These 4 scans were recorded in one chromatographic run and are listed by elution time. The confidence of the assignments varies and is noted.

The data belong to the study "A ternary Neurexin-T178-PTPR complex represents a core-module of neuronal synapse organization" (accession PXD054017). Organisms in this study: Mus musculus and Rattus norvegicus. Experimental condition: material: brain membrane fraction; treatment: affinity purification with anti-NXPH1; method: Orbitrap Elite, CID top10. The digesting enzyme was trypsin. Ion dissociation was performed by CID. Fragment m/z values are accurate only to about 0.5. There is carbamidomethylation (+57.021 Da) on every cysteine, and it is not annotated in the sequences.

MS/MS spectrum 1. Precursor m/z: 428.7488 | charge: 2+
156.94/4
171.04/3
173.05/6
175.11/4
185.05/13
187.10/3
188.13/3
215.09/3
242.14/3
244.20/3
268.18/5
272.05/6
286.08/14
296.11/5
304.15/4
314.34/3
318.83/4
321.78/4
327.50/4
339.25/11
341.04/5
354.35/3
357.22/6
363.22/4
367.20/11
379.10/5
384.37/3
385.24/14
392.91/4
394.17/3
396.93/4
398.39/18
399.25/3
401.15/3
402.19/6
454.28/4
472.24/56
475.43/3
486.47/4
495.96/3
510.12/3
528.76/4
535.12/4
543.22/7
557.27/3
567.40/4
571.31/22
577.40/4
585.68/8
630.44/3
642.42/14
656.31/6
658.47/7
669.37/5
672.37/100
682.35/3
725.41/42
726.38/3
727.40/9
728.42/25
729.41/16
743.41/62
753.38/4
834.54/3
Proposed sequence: LGAETLPR
How sure: likely, 80%
Runners-up: VKEDLPR (unlikely, 5%)
Labelled peaks, taking the likeliest candidate: b_2 at 171.04 | y_1 at 175.11 | b_3 at 242.14 | y_3-H2O at 367.20 | y_3 at 385.24 | b_5-H2O at 454.28 | b_5 at 472.24 | b_6-H2O at 567.40 | y_6-NH3 at 669.37 | b_7 at 682.35 | y_7-H2O at 725.41 | y_7 at 743.41

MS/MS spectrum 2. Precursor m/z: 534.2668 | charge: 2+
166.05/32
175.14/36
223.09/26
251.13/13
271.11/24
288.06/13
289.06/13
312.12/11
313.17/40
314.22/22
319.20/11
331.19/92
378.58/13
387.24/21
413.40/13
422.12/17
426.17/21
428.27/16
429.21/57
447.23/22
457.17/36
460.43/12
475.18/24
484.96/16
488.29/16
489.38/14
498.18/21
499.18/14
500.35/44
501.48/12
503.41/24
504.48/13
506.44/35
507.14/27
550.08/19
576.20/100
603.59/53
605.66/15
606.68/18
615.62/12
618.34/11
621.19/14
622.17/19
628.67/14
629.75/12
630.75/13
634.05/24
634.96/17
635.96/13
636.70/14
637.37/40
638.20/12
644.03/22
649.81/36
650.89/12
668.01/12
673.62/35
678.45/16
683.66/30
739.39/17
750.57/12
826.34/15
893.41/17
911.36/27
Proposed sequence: no confident match

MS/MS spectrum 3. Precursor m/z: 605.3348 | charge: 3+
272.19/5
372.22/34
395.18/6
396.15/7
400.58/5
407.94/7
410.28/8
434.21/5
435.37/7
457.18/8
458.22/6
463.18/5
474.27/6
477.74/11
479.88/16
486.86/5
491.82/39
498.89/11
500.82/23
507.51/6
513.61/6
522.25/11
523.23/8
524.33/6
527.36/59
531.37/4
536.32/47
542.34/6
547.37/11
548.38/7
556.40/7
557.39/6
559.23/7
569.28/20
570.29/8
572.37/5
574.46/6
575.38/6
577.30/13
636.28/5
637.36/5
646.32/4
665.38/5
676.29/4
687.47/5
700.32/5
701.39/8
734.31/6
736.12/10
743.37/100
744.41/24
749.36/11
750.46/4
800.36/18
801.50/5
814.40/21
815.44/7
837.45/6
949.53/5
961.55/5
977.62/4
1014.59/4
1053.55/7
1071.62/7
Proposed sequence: none found

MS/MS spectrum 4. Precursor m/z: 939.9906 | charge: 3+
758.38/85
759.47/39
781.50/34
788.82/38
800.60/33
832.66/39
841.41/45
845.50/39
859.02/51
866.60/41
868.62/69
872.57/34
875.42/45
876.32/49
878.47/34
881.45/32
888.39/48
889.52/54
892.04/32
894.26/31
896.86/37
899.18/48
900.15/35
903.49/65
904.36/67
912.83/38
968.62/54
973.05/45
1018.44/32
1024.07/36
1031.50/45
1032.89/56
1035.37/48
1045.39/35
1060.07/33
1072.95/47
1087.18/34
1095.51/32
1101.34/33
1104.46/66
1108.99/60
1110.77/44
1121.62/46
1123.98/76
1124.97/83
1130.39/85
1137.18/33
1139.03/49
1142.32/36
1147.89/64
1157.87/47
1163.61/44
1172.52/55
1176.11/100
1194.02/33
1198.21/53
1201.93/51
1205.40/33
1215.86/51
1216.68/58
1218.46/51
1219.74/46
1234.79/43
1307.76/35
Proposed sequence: not identified